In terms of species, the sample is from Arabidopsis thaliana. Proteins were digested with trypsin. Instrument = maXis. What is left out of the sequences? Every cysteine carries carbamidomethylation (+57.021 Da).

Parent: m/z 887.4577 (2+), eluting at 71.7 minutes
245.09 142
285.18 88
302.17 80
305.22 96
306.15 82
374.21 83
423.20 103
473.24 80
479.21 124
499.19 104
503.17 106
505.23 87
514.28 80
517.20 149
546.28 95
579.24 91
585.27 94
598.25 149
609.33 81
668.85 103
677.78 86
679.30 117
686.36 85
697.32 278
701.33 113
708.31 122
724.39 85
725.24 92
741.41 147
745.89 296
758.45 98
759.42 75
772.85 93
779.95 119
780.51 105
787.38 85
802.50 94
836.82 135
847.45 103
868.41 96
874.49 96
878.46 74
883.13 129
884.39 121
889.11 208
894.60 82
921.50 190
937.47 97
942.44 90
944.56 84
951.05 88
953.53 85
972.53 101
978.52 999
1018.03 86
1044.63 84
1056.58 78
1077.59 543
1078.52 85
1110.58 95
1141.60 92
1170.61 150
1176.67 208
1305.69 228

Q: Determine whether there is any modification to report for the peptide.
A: Negative.

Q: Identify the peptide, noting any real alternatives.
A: FASYEVVGYLVEELR
Est. probability: 0.99
Not ruled out: none

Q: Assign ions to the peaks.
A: 306.15 [b3], 479.21 [int(SYEV)], 546.28 [y4], 598.25 [b5], 679.30 [b6-H2O], 697.32 [b6], 741.41 [y6-NH3], 758.45 [y6], 878.46 [p-H2O++], 921.50 [y7], 978.52 [y8], 1077.59 [y9], 1176.67 [y10], 1305.69 [y11]

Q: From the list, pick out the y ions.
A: y4, y6, y7, y8, y9, y10 and y11.